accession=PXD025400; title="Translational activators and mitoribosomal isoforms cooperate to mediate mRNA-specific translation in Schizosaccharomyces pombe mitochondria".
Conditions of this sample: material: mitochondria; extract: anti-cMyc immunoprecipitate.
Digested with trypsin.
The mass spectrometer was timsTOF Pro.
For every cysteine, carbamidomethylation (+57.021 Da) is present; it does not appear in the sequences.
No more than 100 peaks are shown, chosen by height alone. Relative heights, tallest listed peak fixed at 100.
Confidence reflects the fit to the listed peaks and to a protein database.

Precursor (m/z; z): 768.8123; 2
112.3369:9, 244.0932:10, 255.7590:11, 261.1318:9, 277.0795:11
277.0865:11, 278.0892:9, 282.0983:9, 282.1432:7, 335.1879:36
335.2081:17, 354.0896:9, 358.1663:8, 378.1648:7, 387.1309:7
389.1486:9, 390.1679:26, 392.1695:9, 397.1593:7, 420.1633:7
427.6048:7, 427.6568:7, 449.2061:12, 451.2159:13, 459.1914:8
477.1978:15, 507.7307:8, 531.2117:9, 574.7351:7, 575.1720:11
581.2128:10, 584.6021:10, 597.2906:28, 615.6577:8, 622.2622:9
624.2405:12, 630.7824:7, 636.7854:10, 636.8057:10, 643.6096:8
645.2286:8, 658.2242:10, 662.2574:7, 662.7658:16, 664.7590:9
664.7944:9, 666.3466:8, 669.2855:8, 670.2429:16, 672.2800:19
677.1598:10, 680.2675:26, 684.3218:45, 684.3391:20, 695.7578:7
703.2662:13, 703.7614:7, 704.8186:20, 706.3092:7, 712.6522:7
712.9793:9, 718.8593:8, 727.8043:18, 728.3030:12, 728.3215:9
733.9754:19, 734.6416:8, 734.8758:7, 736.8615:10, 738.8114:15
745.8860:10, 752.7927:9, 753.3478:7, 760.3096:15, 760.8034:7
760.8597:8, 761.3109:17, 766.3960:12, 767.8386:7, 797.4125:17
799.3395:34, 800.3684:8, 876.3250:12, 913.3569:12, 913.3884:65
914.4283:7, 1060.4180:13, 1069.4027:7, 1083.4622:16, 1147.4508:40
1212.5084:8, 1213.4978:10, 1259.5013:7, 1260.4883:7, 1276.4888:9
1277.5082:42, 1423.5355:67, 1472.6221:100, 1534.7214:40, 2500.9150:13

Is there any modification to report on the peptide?
Yes, list oxidation on M2 and oxidation on M5.

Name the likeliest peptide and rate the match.
1) LM[Oxidation]ESM[Oxidation]NDSFDSTK (confident)

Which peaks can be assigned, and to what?
- y12, 1423.5355
- y8, 913.3884
- y6, 684.3218
- y10, 1147.4508
- y3, 335.1879
- y7, 799.3395
- y5, 597.2906
- b3, 390.1679
- y10-CH4SO, 1083.4622
- b4, 477.1978
- parent-NH3 2+, 760.3096
- y12-H2O 2+, 703.2662
- y9, 1060.4180
- b5, 624.2405
- a4, 449.2061
- b2, 261.1318
- y11, 1276.4888
- b4-H2O, 459.1914
- y12-H2O 2+ iso1, 703.7614
- b9-H2O, 1069.4027

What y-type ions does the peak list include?
y3, y5, y6, y7, y8, y9, y10, y11 and y12.

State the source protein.
Protein transport protein bet1 (bet1, O13932), residues 65 to 77.

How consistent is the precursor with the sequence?
m/z calculated: 768.8133. Resulting error: -1.3 ppm.

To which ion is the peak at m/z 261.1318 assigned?
Identity of m/z 261.1318: b2 - the first 2 residues (LM), charge 1+.